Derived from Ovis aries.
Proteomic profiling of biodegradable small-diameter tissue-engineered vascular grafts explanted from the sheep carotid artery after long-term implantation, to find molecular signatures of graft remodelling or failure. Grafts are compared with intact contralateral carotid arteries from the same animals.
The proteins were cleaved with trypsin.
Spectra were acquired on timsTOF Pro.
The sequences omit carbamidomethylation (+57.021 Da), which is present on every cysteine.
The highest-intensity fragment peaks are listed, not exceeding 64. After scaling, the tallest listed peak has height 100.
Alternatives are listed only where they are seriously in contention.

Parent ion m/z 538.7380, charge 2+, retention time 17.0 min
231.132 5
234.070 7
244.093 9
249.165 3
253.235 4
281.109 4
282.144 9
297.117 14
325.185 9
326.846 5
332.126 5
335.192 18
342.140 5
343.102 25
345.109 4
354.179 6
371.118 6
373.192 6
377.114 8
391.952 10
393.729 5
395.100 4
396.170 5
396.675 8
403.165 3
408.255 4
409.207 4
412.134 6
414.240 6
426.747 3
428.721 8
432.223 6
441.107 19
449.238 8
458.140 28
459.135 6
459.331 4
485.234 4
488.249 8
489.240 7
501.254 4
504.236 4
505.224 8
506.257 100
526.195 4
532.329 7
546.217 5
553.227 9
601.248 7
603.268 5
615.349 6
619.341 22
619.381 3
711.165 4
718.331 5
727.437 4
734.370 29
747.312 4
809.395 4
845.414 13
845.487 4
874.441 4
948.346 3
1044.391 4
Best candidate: CAQ[-17.0265]DLGNSTK
Probability: 75%
Neutral mass: 1075.461 Da
Annotated peaks: 335.192 (y3) | 449.238 (y4) | 506.257 (y5) | 619.341 (y6) | 734.370 (y7) | 845.414 (y8) | 343.102 (b3) | 458.140 (b4) | 231.132 (y2-NH3) | 488.249 (y5-H2O) | 441.107 (b4-NH3)